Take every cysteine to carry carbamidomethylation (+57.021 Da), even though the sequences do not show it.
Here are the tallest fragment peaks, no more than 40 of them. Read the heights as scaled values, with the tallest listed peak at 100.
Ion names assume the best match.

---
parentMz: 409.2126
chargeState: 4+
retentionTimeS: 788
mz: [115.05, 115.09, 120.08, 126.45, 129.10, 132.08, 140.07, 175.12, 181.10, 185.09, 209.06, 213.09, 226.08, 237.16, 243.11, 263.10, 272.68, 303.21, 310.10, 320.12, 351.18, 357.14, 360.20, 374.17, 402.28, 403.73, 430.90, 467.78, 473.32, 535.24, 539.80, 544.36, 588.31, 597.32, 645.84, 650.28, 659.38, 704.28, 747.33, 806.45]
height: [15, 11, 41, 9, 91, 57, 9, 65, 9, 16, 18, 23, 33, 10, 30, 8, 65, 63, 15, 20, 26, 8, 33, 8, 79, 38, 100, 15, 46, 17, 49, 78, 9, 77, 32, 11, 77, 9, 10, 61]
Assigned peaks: 120.08 [immonium F], 175.12 [y1], 185.09 [PD-CO internal], 213.09 [PD internal], 226.08 [b2-NH3], 237.16 [y4(2+)], 243.11 [b2], 263.10 [FD internal], 272.68 [y5(2+)], 303.21 [y2], 357.14 [PDGS internal], 360.20 [y10(3+)], 402.28 [y3], 403.73 [y7(2+)], 430.90 [y12(3+)], 467.78 [y8(2+)], 473.32 [y4], 539.80 [y10(2+)], 544.36 [y5], 588.31 [y11-H2O(2+)], 597.32 [y11(2+)], 645.84 [y12(2+)], 659.38 [y6], 806.45 [y7]
Plausible peptides:
1) NQTPDGSKFDAAVKR | 99%
Modified residues: none | Formula: C69H112N22O24 | Calculated mass: 1632.8220 Da | Error: -0.4 ppm | Share of listed intensity explained: 76% | Backbone bonds with an ion: 12 of 14 | From protein: Amine oxidase domain-containing protein (SMACR_03182, A0A8S9A187) | Protein positions: 198-212 | Measured neutral mass: 1632.821 Da

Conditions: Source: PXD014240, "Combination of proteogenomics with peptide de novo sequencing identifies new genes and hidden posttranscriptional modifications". The sample derives from Sordaria macrospora. Experimental condition: strain: R19027 (wild type); genotype: wild type; genome: PRJNA391581; material: mycelium; time: 7 days; medium: BMM liquid medium; method: trypsin digestion, pH 8. The protease here was trypsin.